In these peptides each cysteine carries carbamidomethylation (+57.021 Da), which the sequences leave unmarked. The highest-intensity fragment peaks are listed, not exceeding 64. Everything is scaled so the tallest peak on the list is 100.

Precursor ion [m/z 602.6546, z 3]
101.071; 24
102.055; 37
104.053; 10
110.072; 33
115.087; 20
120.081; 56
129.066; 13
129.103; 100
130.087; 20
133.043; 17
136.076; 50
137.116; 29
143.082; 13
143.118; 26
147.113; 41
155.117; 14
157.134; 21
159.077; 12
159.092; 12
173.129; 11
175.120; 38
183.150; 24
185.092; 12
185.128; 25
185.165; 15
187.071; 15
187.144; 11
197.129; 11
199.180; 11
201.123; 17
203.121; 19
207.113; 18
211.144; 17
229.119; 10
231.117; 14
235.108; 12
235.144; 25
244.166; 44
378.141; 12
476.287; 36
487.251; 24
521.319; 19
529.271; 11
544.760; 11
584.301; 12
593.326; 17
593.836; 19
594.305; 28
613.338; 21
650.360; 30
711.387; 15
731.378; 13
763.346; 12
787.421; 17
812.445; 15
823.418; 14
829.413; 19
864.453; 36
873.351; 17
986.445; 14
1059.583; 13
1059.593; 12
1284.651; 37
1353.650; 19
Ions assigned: {"y1": 185.128, "y4": 521.319, "y5": 650.360, "y7": 864.453, "b2": 235.108, "b7": 829.413, "b9^2": 529.271, "a2": 207.113, "imm. E": 102.055, "imm. F": 120.081}
First choice: FSEK(+8)VETIDVEEAK(+8)R(+10)
Estimated probability: 75%
Runners-up: none
Neutral mass: 1804.942 Da

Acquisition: The sample was taken from Gallus gallus. The sample: material: mitotic chromosome scaffold; silac mix: SMC2 on versus SMC2 off. Peptides were produced with trypsin as the protease. Mass spectrometer used: LTQ Orbitrap Velos.